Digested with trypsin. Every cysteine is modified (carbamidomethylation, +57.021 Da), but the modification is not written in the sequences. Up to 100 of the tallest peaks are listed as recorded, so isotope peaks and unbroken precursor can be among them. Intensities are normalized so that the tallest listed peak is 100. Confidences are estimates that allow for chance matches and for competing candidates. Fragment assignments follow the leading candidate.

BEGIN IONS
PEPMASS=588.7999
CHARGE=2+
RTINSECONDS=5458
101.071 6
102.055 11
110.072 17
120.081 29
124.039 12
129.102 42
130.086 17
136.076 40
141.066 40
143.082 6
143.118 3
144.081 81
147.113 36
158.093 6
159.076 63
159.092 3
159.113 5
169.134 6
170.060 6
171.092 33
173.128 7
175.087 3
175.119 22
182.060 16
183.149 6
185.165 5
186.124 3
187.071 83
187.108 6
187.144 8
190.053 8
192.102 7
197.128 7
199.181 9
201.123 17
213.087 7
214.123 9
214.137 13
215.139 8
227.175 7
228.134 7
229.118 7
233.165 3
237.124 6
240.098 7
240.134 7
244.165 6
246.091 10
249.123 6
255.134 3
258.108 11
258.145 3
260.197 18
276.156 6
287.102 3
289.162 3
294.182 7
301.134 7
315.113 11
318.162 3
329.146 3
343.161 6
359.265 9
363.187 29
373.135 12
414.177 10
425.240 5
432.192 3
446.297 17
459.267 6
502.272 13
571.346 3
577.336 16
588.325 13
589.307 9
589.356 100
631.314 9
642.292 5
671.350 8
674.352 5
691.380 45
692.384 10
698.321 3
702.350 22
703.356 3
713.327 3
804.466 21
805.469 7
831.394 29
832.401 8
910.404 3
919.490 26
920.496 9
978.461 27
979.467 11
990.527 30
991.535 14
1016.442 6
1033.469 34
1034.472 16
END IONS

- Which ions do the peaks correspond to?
  102.055 [imm E], 129.102 [y1-H2O], 130.086 [y1-NH3], 147.113 [y1], 159.076 [a2], 187.071 [b2], 240.098 [b3-H2O], 258.108 [b3], 260.197 [y2], 343.161 [internal-DIN], 359.265 [y3], 373.135 [b4], 432.192 [internal-NMSV], 446.297 [y4], 577.336 [y5], 674.352 [y6-NH3], 691.380 [y6], 692.384 [y6+i], 804.466 [y7], 805.469 [y7+i], 919.490 [y8], 920.496 [y8+i], 990.527 [y9], 991.535 [y9+i]

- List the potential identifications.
  GEADINMSVIK
Posterior probability: 99%